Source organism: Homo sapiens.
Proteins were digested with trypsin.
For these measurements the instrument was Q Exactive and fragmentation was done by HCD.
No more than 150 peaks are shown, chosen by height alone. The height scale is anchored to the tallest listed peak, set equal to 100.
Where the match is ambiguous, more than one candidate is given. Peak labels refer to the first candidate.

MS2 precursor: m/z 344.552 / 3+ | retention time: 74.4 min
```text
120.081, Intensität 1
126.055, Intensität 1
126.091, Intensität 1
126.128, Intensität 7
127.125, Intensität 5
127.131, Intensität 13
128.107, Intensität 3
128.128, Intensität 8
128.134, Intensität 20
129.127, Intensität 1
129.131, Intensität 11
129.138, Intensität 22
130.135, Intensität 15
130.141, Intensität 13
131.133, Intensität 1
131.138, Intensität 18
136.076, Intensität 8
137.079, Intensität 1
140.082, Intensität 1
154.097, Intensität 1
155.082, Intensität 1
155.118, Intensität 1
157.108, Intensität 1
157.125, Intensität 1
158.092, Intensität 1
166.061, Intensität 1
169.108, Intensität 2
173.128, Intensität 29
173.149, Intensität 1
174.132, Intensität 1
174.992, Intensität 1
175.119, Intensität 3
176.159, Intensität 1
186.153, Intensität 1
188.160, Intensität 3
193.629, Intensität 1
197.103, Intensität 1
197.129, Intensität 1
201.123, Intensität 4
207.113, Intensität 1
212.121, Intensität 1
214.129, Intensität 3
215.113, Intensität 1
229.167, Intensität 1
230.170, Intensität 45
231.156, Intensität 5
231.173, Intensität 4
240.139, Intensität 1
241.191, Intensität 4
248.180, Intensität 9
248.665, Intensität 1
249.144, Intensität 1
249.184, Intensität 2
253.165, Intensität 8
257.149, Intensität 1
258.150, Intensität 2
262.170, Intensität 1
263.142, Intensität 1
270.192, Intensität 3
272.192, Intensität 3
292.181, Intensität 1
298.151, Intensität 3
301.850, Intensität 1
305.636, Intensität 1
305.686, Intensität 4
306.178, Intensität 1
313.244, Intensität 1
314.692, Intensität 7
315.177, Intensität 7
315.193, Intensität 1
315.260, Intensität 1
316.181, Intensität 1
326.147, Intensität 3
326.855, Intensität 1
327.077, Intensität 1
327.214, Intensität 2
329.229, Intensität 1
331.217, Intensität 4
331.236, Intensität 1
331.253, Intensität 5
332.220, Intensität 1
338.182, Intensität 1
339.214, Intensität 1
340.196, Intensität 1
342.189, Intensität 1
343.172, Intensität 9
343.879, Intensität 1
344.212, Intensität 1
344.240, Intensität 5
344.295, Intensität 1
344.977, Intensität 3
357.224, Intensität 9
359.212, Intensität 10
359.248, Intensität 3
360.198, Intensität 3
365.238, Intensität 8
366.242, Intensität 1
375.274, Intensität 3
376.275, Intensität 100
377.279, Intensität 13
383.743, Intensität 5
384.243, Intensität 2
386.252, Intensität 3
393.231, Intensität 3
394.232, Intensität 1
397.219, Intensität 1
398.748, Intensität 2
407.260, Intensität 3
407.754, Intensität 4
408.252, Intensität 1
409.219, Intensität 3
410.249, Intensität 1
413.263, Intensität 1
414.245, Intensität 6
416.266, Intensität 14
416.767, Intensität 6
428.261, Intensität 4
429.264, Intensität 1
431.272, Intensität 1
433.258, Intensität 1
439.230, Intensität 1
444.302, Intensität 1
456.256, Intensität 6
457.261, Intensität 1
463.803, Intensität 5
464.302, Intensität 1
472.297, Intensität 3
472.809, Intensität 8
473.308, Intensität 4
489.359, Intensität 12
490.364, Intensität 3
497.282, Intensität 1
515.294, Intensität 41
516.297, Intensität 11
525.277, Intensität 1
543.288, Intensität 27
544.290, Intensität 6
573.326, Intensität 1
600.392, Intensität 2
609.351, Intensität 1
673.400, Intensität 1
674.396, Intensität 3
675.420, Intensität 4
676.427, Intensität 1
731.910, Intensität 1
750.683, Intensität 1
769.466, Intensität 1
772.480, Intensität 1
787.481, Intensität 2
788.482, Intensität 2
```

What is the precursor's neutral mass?
1030.634 Da, which is the difference m/z − 1.00728 multiplied by 3.

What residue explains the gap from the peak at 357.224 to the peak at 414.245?
A residue mass of 57.021, that of glycine (G), matches the observed gap of 57.021.

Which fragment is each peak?
126.128 (reporter ion), 127.125 (reporter ion), 127.131 (reporter ion), 128.128 (reporter ion), 128.134 (reporter ion), 129.127 (reporter ion), 129.131 (reporter ion), 129.138 (reporter ion), 130.135 (reporter ion), 130.141 (reporter ion), 131.133 (reporter ion), 131.138 (reporter ion), 173.128 (a2), 174.132 (a2 iso1), 201.123 (b2), 214.129 (internal RG), 230.170 (tag ion), 231.173 (tag ion iso1), 263.142 (b5-H2O++), 270.192 (internal LR), 327.214 (internal LRG), 329.229 (a3), 339.214 (b3-H2O), 340.196 (b3-NH3), 343.172 (internal RGE), 357.224 (b3), 359.248 (y1-NH3), 376.275 (y1), 377.279 (y1 iso1), 386.252 (a4), 397.219 (b4-NH3), 407.260 (y5-H2O++), 407.754 (y5-NH3++), 408.252 (y5-NH3++ iso1), 414.245 (b4), 416.266 (y5++), 416.767 (y5++ iso1), 456.256 (internal LRGE), 457.261 (internal LRGE iso1), 463.803 (y6-H2O++), 464.302 (y6-H2O++ iso1), 472.809 (y6++), 473.308 (y6++ iso1), 489.359 (y2), 490.364 (y2 iso1), 515.294 (a5), 516.297 (a5 iso1), 525.277 (b5-H2O), 543.288 (b5), 544.290 (b5 iso1), 600.392 (y3-H2O), 675.420 (y4), 676.427 (y4 iso1)

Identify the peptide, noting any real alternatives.
SLRGELK(+229.16) (0.99)

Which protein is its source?
5-formyltetrahydrofolate cyclo-ligase (MTHFS, P49914), residues 12 to 18.

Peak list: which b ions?
b2, b3, b4 and b5.

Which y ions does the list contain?
y1, y2, y4, y5 and y6.